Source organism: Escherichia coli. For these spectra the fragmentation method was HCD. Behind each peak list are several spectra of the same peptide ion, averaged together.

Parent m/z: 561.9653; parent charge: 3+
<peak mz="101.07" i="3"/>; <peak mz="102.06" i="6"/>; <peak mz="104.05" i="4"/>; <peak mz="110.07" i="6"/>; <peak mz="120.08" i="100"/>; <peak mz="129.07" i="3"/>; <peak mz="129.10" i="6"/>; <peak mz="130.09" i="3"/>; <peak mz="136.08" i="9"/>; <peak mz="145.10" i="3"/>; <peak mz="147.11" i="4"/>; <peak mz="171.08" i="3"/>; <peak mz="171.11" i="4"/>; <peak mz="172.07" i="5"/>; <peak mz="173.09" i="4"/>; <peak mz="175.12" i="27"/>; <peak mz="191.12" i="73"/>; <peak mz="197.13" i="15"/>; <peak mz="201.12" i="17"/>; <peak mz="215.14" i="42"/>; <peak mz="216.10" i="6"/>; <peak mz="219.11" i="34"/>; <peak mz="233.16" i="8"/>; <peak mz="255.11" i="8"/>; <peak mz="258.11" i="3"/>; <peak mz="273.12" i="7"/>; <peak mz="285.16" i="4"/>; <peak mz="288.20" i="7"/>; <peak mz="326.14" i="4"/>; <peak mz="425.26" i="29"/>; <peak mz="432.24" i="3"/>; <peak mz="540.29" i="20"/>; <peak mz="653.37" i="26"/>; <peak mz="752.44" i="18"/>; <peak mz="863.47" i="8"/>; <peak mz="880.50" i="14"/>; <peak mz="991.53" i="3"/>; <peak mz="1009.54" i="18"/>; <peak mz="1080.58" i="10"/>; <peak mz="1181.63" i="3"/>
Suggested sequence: AFLGNTAEQVIDHLR (99%)
Modified residues: none | Formula: C74H118N22O23 | Taxon: Escherichia coli
Explained peaks:
<peak mz="101.07" i="3"/> immonium Q; <peak mz="102.06" i="6"/> immonium E; <peak mz="104.05" i="4"/> ?; <peak mz="110.07" i="6"/> immonium H; <peak mz="120.08" i="100"/> immonium F; <peak mz="129.07" i="3"/> ?; <peak mz="129.10" i="6"/> ?; <peak mz="130.09" i="3"/> ?; <peak mz="136.08" i="9"/> ?; <peak mz="145.10" i="3"/> internal TA-CO; <peak mz="147.11" i="4"/> ?; <peak mz="171.08" i="3"/> ?; <peak mz="171.11" i="4"/> internal LG; <peak mz="172.07" i="5"/> internal GN; <peak mz="173.09" i="4"/> internal TA; <peak mz="175.12" i="27"/> y(1); <peak mz="191.12" i="73"/> a(2); <peak mz="197.13" i="15"/> ?; <peak mz="201.12" i="17"/> ?; <peak mz="215.14" i="42"/> ?; <peak mz="216.10" i="6"/> internal NT; <peak mz="219.11" i="34"/> b(2); <peak mz="233.16" i="8"/> ?; <peak mz="255.11" i="8"/> internal GNT-H2O; <peak mz="258.11" i="3"/> internal EQ; <peak mz="273.12" i="7"/> internal GNT; <peak mz="285.16" i="4"/> internal LGN; <peak mz="288.20" i="7"/> y(2); <peak mz="326.14" i="4"/> ?; <peak mz="425.26" i="29"/> y(3); <peak mz="432.24" i="3"/> y(7)-NH3 2+; <peak mz="540.29" i="20"/> y(4); <peak mz="653.37" i="26"/> y(5); <peak mz="752.44" i="18"/> y(6); <peak mz="863.47" i="8"/> y(7)-NH3; <peak mz="880.50" i="14"/> y(7); <peak mz="991.53" i="3"/> y(8)-H2O; <peak mz="1009.54" i="18"/> y(8); <peak mz="1080.58" i="10"/> y(9); <peak mz="1181.63" i="3"/> y(10)